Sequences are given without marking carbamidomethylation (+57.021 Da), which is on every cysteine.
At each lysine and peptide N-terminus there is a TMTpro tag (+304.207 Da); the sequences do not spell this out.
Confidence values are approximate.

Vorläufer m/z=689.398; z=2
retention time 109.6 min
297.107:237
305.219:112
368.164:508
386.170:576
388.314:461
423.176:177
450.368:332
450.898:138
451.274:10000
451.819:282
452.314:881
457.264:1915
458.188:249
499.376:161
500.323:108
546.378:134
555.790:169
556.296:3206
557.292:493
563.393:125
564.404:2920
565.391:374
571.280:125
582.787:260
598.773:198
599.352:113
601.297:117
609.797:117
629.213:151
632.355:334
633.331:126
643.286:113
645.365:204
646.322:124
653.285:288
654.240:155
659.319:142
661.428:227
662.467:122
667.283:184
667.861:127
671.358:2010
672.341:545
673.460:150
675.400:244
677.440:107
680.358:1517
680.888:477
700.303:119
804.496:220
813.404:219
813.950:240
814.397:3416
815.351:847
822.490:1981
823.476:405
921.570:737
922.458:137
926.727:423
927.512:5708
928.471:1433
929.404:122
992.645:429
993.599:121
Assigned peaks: none made
ID: no peptide assigned
Precursor neutral mass: 1376.781 Da

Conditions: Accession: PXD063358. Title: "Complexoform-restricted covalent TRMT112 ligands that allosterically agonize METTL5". Biological source: Homo sapiens. The sample: strain: Ramos; material: cells; extract: streptavidin enrichment of probe-labelled proteins (protein-directed ABPP); method: TMT multiplex, MS3, Orbitrap; multiplexed conditions: DMSO or competitors FWG-1A, FWG-1B, FWG-2A, FWG-2B (50 µM, 3 h) followed by alkyne probes FWG-3A, FWG-3B, FWG-4A, FWG-4B (10 µM, 1 h); fraction: 04. Protease: trypsin. Which fragmentation method? CID.